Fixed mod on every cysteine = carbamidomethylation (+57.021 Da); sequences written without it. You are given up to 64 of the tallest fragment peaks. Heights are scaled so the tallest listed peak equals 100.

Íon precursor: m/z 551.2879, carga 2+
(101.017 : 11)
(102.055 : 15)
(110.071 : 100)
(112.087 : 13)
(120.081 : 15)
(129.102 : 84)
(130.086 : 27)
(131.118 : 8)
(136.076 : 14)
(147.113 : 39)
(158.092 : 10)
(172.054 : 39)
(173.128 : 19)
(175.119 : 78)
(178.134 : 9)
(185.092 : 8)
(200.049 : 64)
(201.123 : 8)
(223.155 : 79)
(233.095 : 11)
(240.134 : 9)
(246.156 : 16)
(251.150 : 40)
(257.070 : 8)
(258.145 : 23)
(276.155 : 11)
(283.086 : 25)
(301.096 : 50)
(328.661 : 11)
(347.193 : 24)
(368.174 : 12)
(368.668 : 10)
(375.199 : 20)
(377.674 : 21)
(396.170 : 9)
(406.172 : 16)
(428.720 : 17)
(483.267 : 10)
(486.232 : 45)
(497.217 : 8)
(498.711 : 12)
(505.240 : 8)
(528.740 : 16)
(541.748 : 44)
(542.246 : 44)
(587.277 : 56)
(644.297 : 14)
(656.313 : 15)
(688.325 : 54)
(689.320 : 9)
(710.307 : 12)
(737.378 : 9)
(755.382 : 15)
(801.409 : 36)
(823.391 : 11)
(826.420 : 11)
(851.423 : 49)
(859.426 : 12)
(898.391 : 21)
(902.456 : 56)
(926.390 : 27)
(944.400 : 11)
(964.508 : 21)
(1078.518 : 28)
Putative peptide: HINTW(kyn)VAEK (0.85)
Chemical formula: C49H76N14O15; Monoisotopic mass: 1100.5615 Da; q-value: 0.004; Protein match: Serpin B6 (SERPINB6, P35237); Precursor neutral mass: 1100.561 Da
Fragment matches:
E immonium: 102.055
H immonium: 110.071
y1-H2O: 129.102
y1-NH3: 130.086
y1: 147.113
a2: 223.155
b2: 251.150
y2-H2O: 258.145
y2: 276.155
b5(2+): 328.661
y3: 347.193
NTW(kyn) internal: 406.172
NTW(kyn)V internal: 505.240
b5: 656.313
y6: 737.378
b6: 755.382
b7: 826.420
y7: 851.423
y8: 964.508

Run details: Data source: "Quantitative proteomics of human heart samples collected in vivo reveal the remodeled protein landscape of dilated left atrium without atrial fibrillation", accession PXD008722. The sample was obtained from Homo sapiens. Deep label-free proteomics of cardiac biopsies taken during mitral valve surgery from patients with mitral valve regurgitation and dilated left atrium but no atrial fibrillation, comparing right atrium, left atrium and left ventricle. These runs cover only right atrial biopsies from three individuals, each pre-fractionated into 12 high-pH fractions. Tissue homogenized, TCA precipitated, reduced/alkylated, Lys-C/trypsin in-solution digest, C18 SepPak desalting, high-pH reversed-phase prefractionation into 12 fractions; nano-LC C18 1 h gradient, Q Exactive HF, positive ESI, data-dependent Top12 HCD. The sample: material: right atrium biopsy; clinical group: mitral valve regurgitation; fraction: 9. enzyme=trypsin. MS/MS fragmentation: HCD.